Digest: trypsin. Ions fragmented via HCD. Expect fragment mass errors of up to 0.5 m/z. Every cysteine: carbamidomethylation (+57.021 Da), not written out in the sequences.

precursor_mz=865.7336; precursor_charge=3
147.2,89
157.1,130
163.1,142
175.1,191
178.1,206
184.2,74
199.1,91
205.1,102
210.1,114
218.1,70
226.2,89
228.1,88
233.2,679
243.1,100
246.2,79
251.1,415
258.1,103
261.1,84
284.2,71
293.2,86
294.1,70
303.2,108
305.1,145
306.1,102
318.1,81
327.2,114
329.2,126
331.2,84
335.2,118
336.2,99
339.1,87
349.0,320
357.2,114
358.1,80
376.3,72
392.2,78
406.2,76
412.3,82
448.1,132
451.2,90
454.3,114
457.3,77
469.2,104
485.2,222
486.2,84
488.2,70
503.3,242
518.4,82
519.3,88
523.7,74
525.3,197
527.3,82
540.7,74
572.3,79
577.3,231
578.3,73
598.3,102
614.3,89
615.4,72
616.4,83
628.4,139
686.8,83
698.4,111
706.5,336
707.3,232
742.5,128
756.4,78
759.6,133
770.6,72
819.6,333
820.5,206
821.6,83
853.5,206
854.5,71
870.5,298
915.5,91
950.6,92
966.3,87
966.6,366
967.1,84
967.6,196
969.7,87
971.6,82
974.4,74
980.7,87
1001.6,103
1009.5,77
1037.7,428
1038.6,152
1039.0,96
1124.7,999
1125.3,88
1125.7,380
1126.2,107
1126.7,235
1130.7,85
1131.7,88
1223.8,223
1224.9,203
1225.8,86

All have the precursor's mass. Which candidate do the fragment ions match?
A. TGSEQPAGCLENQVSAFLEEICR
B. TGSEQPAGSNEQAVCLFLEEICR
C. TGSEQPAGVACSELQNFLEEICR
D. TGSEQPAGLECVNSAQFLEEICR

A; TGSEQPAGCLENQVSAFLEEICR. The matched b and y ions number 16 for A, 10 for B, 10 for C and 10 for D.

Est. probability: 99%
Marked peaks: 246.2 = b3, 335.2 = y2, 503.3 = b5, 572.3 = a6, 577.3 = y4, 578.3 = y4 13C, 686.8 = b13++, 706.5 = y5, 819.6 = y6, 820.5 = y6 13C, 870.5 = b9-H2O, 966.6 = y7, 1001.6 = b10, 1037.7 = y8, 1038.6 = y8 13C, 1124.7 = y9, 1130.7 = b11, 1223.8 = y10, 1224.9 = y10 13C